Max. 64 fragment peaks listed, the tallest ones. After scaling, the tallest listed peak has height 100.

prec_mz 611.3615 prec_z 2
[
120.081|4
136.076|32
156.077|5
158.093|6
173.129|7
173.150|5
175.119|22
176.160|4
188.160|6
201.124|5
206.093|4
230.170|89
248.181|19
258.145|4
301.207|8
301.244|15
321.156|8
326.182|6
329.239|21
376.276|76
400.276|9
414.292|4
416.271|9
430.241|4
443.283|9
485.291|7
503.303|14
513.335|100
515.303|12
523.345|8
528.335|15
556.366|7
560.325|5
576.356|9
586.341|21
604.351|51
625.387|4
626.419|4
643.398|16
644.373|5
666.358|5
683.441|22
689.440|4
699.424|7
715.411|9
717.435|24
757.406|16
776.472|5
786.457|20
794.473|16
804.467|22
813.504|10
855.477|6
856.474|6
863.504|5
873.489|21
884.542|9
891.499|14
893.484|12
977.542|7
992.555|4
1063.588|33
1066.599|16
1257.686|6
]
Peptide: [TMT6plex]-VNLSIGAYR, firm, 99%
Modified residues: a TMT 6/10/11-plex tag on the N-terminus | Chemical formula: C52[13C]4H93N14[15N]O15 | Theoretical neutral mass: 1220.7080 Da | Precursor mass error: +0.4 ppm | Matched intensity: 28% | Bonds covered: 7 of 8 | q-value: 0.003 | Neutral mass: 1220.708 Da
Explained peaks:
[
120.081|4 = ?
136.076|32 = imm Y
156.077|5 = ?
158.093|6 = y1-NH3
173.129|7 = ?
173.150|5 = ?
175.119|22 = y1
176.160|4 = ?
188.160|6 = ?
201.124|5 = ?
206.093|4 = ?
230.170|89 = intact tag
248.181|19 = ?
258.145|4 = ?
301.207|8 = ?
301.244|15 = a1
321.156|8 = y2-NH3
326.182|6 = ?
329.239|21 = b1
376.276|76 = ?
400.276|9 = ?
414.292|4 = ?
416.271|9 = ?
430.241|4 = ?
443.283|9 = b2
485.291|7 = ?
503.303|14 = ?
513.335|100 = ?
515.303|12 = ?
523.345|8 = ?
528.335|15 = ?
556.366|7 = b3
560.325|5 = ?
576.356|9 = ?
586.341|21 = ?
604.351|51 = ?
625.387|4 = b4-H2O
626.419|4 = ?
643.398|16 = b4
644.373|5 = ?
666.358|5 = y6
683.441|22 = ?
689.440|4 = ?
699.424|7 = ?
715.411|9 = ?
717.435|24 = ?
757.406|16 = ?
776.472|5 = ?
786.457|20 = ?
794.473|16 = ?
804.467|22 = ?
813.504|10 = b6
855.477|6 = ?
856.474|6 = ?
863.504|5 = ?
873.489|21 = ?
884.542|9 = b7
891.499|14 = ?
893.484|12 = y8
977.542|7 = ?
992.555|4 = ?
1063.588|33 = ?
1066.599|16 = ?
1257.686|6 = ?
]

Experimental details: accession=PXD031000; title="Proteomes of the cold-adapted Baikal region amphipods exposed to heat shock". Conditions of this sample: organism: Eulimnogammarus cyaneus; material: whole body; mixed conditions: heat shock (24.6 °C, 24 h), control 6 °C before and after exposition, pooled reference. Cleaved with trypsin. Recorded on Q Exactive. The peak lists were processed by MaxQuant, which moves fragments of known charge to their 1+ m/z.